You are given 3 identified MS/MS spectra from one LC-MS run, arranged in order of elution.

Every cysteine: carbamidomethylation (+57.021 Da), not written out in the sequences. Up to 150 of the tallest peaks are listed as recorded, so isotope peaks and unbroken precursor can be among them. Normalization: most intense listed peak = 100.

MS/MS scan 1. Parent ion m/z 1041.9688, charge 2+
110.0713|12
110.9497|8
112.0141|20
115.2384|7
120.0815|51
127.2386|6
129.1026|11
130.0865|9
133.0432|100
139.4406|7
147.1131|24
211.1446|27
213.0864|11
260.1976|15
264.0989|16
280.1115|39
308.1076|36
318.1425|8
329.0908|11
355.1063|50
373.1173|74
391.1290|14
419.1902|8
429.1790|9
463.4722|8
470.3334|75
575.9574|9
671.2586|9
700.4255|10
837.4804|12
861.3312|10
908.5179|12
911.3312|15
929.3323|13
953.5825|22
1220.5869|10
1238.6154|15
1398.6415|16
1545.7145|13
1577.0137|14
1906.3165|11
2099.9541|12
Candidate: ETCFFCTNDAHTEPLLK, secure, 99%
Peak labels:
147.11 → y1+ +K
260.20 → y2+ +L
470.33 → y4+ +PL
700.43 → y6+ +TE
837.48 → y7+ +H
908.52 → y8+ +A
1238.62 → y11+ +TND
1398.64 → y12+ +C
1545.71 → y13+ +F
391.13 → b3+ +ETC
129.10 → y1-H2O+
130.09 → y1-NH3+
213.09 → b2-H2O+
373.12 → b3-H2O+
211.14 → int PL
280.11 → int CF-CO
308.11 → int CF
110.07 → H immonium
120.08 → F immonium
133.04 → C(cam) immonium

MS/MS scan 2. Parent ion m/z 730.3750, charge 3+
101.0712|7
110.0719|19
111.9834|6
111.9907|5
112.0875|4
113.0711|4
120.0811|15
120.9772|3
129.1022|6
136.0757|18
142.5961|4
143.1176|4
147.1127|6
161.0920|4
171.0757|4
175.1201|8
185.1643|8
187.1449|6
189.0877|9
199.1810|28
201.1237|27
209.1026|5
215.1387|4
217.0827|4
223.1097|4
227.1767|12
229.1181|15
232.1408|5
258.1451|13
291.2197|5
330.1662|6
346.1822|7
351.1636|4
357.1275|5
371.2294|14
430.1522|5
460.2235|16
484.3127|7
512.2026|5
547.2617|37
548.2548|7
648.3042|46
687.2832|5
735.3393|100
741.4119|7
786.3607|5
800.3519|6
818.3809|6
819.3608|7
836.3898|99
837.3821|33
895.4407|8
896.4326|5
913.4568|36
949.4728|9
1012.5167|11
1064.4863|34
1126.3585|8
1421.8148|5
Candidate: ILSGLQEGDVLDITSTSNNGR, secure, 99%
Peak labels:
175.12 → y1+ +R
232.14 → y2+ +G
346.18 → y3+ +N
460.22 → y4+ +N
547.26 → y5+ +S
648.30 → y6+ +T
735.34 → y7+ +S
836.39 → y8+ +T
949.47 → y9+ +I
1064.49 → y10+ +D
227.18 → b2+ +IL
371.23 → b4+ +SG
484.31 → b5+ +L
741.41 → b7+ +QE
913.46 → b9+ +GD
1012.52 → b10+ +V
818.38 → y8-H2O+
819.36 → y8-NH3+
895.44 → b9-H2O+
896.43 → b9-NH3+
199.18 → a2+
161.09 → int TS-CO
171.08 → int TS-H2O
187.14 → int IT-CO
189.09 → int TS
201.12 → int LS
215.14 → int IT
229.12 → int LD
258.15 → int LSG
330.17 → int DIT
101.07 → Q immonium
112.09 → R-NH3 immonium

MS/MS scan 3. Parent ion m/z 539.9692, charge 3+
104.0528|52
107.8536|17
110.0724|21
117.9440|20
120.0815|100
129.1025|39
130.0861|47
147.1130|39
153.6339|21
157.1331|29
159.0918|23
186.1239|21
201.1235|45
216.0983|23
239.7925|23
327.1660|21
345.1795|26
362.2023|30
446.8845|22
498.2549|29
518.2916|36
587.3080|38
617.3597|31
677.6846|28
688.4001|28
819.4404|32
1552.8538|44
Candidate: LASVTDLVMAVGVSQK, probable, 90%
Peak labels:
147.11 → y1+ +K
362.20 → y3+ +SQ
518.29 → y5+ +GV
617.36 → y6+ +V
688.40 → y7+ +A
819.44 → y8+ +M
587.31 → b6+
129.10 → y1-H2O+
130.09 → y1-NH3+
345.18 → y3-NH3+
157.13 → a2+
201.12 → int VT
216.10 → int SQ
104.05 → M immonium

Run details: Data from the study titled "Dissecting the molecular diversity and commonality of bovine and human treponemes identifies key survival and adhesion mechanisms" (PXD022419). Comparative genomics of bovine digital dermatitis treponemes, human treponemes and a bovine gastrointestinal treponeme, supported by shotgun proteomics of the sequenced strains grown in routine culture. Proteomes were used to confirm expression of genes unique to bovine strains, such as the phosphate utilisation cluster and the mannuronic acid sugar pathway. Recorded for this sample: organism: Treponema pedis; material: cell pellet. Enzyme: trypsin. The spectra were recorded on Q Exactive.